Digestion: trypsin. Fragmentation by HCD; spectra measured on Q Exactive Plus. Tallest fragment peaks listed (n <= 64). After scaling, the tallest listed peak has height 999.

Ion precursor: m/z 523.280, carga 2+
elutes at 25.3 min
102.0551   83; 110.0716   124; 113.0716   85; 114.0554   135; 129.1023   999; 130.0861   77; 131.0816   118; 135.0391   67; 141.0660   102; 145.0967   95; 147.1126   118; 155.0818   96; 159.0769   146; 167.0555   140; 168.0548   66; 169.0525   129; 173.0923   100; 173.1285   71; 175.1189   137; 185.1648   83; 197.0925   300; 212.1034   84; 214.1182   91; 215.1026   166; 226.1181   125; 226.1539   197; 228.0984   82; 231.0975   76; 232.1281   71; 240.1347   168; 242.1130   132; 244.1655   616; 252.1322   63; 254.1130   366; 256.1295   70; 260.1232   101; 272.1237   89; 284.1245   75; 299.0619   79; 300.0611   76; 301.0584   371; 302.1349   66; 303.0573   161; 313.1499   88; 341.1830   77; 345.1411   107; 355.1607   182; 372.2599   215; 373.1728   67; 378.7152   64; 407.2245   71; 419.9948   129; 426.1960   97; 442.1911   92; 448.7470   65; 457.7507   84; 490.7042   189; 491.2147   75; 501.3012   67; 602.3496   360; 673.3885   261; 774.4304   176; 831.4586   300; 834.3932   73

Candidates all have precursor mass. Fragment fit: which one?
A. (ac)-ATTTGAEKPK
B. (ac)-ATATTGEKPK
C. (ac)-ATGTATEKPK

Select C ((ac)-ATGTATEKPK).

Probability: 0.99
Fragment matches:
m/z 147.11: y(1)
m/z 244.17: y(2)
m/z 372.26: y(3)
m/z 501.30: y(4)
m/z 602.35: y(5)
m/z 673.39: y(6)
m/z 774.43: y(7)
m/z 831.46: y(8)
m/z 114.06: b(1)
m/z 215.10: b(2)
m/z 272.12: b(3)
m/z 373.17: b(4)
m/z 129.10: y(1)-H2O
m/z 130.09: y(1)-NH3
m/z 226.15: y(2)-H2O
m/z 378.72: y(7)-H2O²⁺
m/z 407.22: y(8)-H2O²⁺
m/z 457.75: y(9)-H2O²⁺
m/z 197.09: b(2)-H2O
m/z 254.11: b(3)-H2O
m/z 355.16: b(4)-H2O
m/z 426.20: b(5)-H2O
m/z 131.08: int TG-CO
m/z 141.07: int TG-H2O
m/z 145.10: int TA-CO
m/z 155.08: int TA-H2O
m/z 159.08: int TG
m/z 173.09: int TA
m/z 231.10: int TE
m/z 242.11: int TGT-H2O
m/z 260.12: int TGT
m/z 284.12: int ATE-H2O
m/z 302.13: int ATE
m/z 102.06: imm E